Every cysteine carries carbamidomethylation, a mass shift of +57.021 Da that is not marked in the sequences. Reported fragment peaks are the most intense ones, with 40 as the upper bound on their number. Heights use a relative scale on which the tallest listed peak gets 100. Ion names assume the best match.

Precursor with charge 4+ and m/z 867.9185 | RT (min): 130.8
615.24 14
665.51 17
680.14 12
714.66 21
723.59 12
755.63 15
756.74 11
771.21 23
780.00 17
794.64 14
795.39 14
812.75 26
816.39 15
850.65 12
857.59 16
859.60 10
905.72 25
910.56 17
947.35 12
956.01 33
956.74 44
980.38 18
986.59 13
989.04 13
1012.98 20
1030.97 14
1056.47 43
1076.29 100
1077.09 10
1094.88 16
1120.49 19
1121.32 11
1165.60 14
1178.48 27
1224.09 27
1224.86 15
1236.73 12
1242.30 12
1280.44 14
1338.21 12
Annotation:
795.39,y6
910.56,y7 +D
812.75,y13++
905.72,y15++ +SV
956.01,y16++ +T
1012.98,y17++ +I
1056.47,y18++ +S
1120.49,y19++ +E
1178.48,y20++ +D
1242.30,y21++ +Q
857.59,b7
986.59,b8 +E
680.14,b11++ +QDE
723.59,b12++ +S
980.38,b17++
1030.97,b18++ +T
1094.88,b19++ +K
1224.09,b21++ +EE
816.39,b21+++
1280.44,b22++ +L
1076.29,b27+++
780.00,b13++ or y20-H2O+++
Possible identities: {"TPFRELIEQDESITSVLTKEELDECFDPK": "90%"}
Theoretical neutral mass: 3467.6654 Da | Mass error: -5.9 ppm | Intensity explained: 65% | Cleavages seen: 16 of 28 | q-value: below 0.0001 | Protein match: Adenylosuccinate lyase (purB, Q99SX9) | Residues: 387-415

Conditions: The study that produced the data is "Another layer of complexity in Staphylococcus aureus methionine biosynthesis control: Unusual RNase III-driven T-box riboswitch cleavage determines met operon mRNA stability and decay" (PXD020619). The specimen is from Staphylococcus aureus subsp. aureus str. Newman. Conditions of this sample: strain: Newman; material: cells; medium: chemically defined medium without methionine; treatment: methionine addition after methionine deprivation; dose: 10 mM methionine; time: 240 min after methionine addition; method: Orbitrap Elite, label-free. For digestion, trypsin was used. Note that fragmentation was by CID. Low-resolution MS/MS; allow 0.5 m/z on fragment masses.